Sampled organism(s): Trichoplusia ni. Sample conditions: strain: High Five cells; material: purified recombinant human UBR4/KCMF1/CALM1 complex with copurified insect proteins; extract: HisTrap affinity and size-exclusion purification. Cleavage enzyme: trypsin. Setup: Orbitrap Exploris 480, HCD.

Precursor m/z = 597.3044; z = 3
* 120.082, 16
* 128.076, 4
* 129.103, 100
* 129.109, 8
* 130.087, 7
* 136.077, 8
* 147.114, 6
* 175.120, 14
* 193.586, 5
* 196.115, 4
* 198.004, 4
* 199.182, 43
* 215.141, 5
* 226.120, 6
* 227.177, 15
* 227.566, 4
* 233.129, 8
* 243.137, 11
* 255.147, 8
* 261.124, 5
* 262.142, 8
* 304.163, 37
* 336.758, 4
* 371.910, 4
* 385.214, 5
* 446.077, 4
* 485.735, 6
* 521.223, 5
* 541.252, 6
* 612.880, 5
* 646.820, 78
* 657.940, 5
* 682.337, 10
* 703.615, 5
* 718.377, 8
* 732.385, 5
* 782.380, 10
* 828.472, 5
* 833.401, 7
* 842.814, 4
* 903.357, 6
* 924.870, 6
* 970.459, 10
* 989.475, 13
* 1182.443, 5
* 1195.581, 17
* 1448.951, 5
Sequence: LLEAAPPQHDVTVDER (90%)
Modified residues: none | Molecular formula: C77H124N22O27 | Calculated mass: 1788.9006 Da | Error: -5.2 ppm | Backbone bonds with an ion: 9 of 15 | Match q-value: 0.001 | From protein: Ribosome biogenesis protein BOP1 homolog (LOC113506586, A0A7E5WWI9)
Identified fragments: 646.820 y11^2+, 199.182 a2, 304.163 y2, 1195.581 y10, 227.177 b2, 175.120 y1, 243.137 internal LE, 970.459 y8, 782.380 y14^2+, 682.337 y12^2+, 718.377 y6, 833.401 y7, 226.120 internal PQ, 485.735 y8^2+, 541.252 y9-17^2+, 215.141 internal LE-28